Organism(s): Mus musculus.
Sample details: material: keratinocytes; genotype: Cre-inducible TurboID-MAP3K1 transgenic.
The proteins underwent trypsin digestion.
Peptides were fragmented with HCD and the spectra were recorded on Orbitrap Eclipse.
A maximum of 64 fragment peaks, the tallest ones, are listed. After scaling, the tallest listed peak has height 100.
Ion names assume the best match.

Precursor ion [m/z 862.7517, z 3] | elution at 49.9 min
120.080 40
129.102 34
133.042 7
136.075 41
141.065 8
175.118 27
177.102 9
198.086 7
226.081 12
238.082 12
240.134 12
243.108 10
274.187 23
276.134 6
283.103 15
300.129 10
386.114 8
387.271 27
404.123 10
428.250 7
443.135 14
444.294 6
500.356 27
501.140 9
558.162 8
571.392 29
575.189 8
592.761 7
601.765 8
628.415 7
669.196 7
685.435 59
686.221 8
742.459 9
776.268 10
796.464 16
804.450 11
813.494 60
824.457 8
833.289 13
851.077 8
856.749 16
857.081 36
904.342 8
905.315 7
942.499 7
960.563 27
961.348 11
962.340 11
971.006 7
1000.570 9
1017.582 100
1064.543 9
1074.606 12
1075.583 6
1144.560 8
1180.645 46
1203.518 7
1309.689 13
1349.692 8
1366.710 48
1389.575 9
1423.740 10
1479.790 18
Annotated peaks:
175.118,y1 +R
274.187,y2 +V
387.271,y3 +I
500.356,y4 +L
571.392,y5 +A
685.435,y6 +N
813.494,y7 +Q
960.563,y8 +F
1017.582,y9 +G
1180.645,y10 +Y
1309.689,y11 +E
1366.710,y12 +G
1479.790,y13 +L
804.450,y14++ +K
942.499,y16++ +FE
243.108,b2 +QN
575.189,b4 +C(cam)D(cam)
796.464,y7-NH3
1349.692,y12-NH3
226.081,b2-NH3
386.114,b3-NH3
558.162,b4-NH3
686.221,b5-NH3
833.289,b6-NH3
961.348,b7-H2O
962.340,b7-NH3
1203.518,b9-NH3
601.765,b9-H2O++
1389.575,b11-NH3
856.749,prec-H2O+++
857.081,prec-NH3+++
276.134,internal QF
428.250,internal EKLG
120.080,F immonium
133.042,C(cam) immonium
136.075,Y immonium
Shortlist:
1. QNC(cam)D(cam)QFEKLGEYGFQNALIVR	65%
2. something else	35%
Measured neutral mass: 2585.233 Da